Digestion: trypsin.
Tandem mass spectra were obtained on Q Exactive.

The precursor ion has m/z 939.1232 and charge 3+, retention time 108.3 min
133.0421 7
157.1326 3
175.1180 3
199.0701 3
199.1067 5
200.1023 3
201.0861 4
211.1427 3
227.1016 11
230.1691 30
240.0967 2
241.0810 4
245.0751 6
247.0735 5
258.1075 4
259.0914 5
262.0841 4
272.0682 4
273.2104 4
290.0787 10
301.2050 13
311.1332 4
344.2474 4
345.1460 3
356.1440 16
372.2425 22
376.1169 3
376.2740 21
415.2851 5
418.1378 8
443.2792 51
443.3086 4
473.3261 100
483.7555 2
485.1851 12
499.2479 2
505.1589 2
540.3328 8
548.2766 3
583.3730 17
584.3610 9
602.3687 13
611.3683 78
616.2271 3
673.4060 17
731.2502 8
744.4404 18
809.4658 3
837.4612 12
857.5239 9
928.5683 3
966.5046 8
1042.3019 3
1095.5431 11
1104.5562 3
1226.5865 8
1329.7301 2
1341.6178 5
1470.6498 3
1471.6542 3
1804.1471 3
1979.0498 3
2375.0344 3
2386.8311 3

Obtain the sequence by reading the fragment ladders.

Precursor m/z 939.1232 at 3+ works out to 2814.348 Da neutral mass.

The y ions, taken from the C-terminus, build up from water plus a proton (19.018):
y1 376.2740: +357.2562 = K(+229.16)
y2 473.3261: +97.0521 = P
y3 602.3687: +129.0426 = E
y4 673.4060: +71.0373 = A
y5 744.4404: +71.0344 = A
y6 857.5239: +113.0835 = L/I
y7 928.5683: +71.0444 = A
Beyond the last y ion, up to the whole peptide (MH+): 1886.79 = a gap of unknown composition

b ladder (N-terminus first), start = proton (1.007):
b1 301.2050: +300.1977 = A with the terminal +229.16
b2 372.2425: +71.0375 = A
b3 443.2792: +71.0367 = A
b4 540.3328: +97.0536 = P
b5 611.3683: +71.0355 = A
b7 837.4612: +226.0929 = a gap consistent with E + P
b8 966.5046: +129.0434 = E
b9 1095.5431: +129.0385 = E
b10 1226.5865: +131.0434 = M
b11 1341.6178: +115.0313 = D
b12 1470.6498: +129.0320 = E

Given the precursor mass, the b ion at 1470.6498 and the y ion at 928.5683 break bonds that are 417.14 apart: a gap of unknown composition

That gives (+229.16)-AAAPA{226.0929}EEMDE{417.14}ALAAEPK(+229.16); these steps do not settle the rest. I and L are not distinguished.

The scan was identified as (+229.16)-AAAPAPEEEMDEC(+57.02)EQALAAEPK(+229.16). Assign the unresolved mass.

- PE: calculated 226.095, observed 226.0929
- C(+57.02)EQ: calculated 417.132, observed 417.14
Peptide mass: 2814.346 Da (calculated).

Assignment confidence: 0.99
Peak assignments:
376.2740 → y1
473.3261 → y2
602.3687 → y3
673.4060 → y4
744.4404 → y5
857.5239 → y6
928.5683 → y7
301.2050 → b1
372.2425 → b2
443.2792 → b3
540.3328 → b4
611.3683 → b5
837.4612 → b7
966.5046 → b8
1095.5431 → b9
1226.5865 → b10
1341.6178 → b11
1470.6498 → b12
584.3610 → y3-H2O
273.2104 → a1
344.2474 → a2
415.2851 → a3
583.3730 → a5
809.4658 → a7
199.1067 → int(PE-CO)
200.1023 → int(QA)
201.0861 → int(AE)
227.1016 → int(PE)
240.0967 → int(EQ-H2O)
241.0810 → int(EE-H2O)
245.0751 → int(DE)
247.0735 → int(MD)
258.1075 → int(EQ)
259.0914 → int(EE)
262.0841 → int(EC(+57.02)-CO)
272.0682 → int(EC(+57.02)-H2O)
290.0787 → int(EC(+57.02))
356.1440 → int(PEE)
376.1169 → int(EMD)
418.1378 → int(C(+57.02)EQ)
485.1851 → int(PEEE)
505.1589 → int(EEMD)
616.2271 → int(PEEEM)
731.2502 → int(PEEEMD)
133.0421 → imm. C(cam)
230.1691 → whole tag
1471.6542 → b12 13C